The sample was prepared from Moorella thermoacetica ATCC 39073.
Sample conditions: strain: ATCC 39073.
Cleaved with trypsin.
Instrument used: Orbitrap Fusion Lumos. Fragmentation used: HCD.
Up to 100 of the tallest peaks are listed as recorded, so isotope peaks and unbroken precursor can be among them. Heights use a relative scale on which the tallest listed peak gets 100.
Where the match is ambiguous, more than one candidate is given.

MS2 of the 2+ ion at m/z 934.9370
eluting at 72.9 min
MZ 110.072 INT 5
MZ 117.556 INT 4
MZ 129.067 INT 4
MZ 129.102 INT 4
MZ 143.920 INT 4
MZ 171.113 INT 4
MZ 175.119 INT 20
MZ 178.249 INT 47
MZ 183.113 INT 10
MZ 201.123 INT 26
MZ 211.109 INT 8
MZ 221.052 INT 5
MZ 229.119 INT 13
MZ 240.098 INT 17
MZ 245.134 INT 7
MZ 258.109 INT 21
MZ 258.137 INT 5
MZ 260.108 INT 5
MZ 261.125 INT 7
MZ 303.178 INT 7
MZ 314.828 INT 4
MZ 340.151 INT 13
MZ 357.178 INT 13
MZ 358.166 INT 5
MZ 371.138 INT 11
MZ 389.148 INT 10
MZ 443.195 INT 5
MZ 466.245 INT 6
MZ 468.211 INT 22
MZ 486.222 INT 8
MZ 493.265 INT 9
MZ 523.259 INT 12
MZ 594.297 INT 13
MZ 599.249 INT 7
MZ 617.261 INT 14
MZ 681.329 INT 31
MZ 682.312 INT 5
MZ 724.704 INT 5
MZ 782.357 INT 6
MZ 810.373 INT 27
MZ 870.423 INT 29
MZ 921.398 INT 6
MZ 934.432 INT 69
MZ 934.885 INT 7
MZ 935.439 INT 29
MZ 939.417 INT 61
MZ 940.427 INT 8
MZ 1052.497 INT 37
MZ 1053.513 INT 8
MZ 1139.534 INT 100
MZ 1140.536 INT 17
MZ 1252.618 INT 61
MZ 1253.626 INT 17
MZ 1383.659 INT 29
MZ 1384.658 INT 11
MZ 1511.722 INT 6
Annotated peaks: 175.119 is y(1) +R, 303.178 is y(2) +Q, 466.245 is y(3) +Y, 523.259 is y(4) +G, 594.297 is y(5) +A, 681.329 is y(6) +S, 810.373 is y(7) +E, 939.417 is y(8) +E, 1052.497 is y(9) +I, 1139.534 is y(10) +S, 1252.618 is y(11) +L, 1383.659 is y(12) +M, 1511.722 is y(13) +Q, 870.423 is y(15)^2+ +VE, 229.119 is b(2) +EV, 358.166 is b(3) +E, 486.222 is b(4) +Q, 617.261 is b(5) +M, 921.398 is y(8)-H2O, 211.109 is b(2)-H2O, 340.151 is b(3)-H2O, 468.211 is b(4)-H2O, 599.249 is b(5)-H2O, 201.123 is a(2), 129.067 is internal AG, 240.098 is internal EQ-H2O, 245.134 is internal ML, 258.109 is internal EQ, 260.108 is internal QM, 357.178 is internal VEQ, 371.138 is internal EQM-H2O, 389.148 is internal EQM, 940.427 is y(8) isotope, 1140.536 is y(10) isotope, 1253.626 is y(11) isotope, 1384.658 is y(12) isotope
Peptide matches:
#1 EVEQMLSIEESAGYQR	0.99
Elemental formula: C78H125N21O30S; Calculated mass: 1867.8622 Da; Error: -1.5 ppm; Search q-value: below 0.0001